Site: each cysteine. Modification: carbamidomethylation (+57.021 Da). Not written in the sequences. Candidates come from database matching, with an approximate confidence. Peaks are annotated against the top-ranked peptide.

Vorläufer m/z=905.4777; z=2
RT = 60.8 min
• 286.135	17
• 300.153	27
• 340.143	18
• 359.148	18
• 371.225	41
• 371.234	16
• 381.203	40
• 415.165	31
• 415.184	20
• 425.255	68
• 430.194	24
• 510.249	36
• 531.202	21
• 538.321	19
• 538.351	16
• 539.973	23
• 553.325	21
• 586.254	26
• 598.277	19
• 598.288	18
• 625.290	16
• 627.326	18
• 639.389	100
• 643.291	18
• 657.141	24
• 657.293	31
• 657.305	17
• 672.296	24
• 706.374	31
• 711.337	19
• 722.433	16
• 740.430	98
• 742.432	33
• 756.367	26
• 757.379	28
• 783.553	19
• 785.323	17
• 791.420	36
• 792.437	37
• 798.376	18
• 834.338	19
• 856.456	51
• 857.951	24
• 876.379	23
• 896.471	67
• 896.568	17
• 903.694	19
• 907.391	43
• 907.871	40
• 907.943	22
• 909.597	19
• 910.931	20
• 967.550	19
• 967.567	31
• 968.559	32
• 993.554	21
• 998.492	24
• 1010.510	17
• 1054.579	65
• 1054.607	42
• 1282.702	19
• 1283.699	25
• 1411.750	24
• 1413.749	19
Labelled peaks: y3 = 425.26; y4 = 538.35; y5 = 639.39; y6 = 740.43; y8 = 967.57; y9 = 1054.61; y11 = 1282.70; y12 = 1411.75; y12^2 = 706.37; y14^2 = 791.42; b3 = 286.14; b6 = 643.29; b7 = 756.37; y6-H2O = 722.43; b5-H2O = 510.25; b6-H2O = 625.29; precursor-H2O^2 = 896.47; internal-EGL = 300.15; y11 M+1 = 1283.70
Potential peptides:
1) VEGLEDLSNLTTLHLR (prob. 99%)
Modified residues: none
Calculated monoisotopic mass: 1808.9632 Da
Intensity explained: 39%
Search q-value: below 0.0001
Observed mass: 1808.941 Da
Residues the ladder does not order: V1-E2, N9-L10, H14-R16

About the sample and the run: The sample: organism: Macaca fascicularis; material: sperm. Peptides were generated by digestion with trypsin. Instrument for these spectra: timsTOF Pro.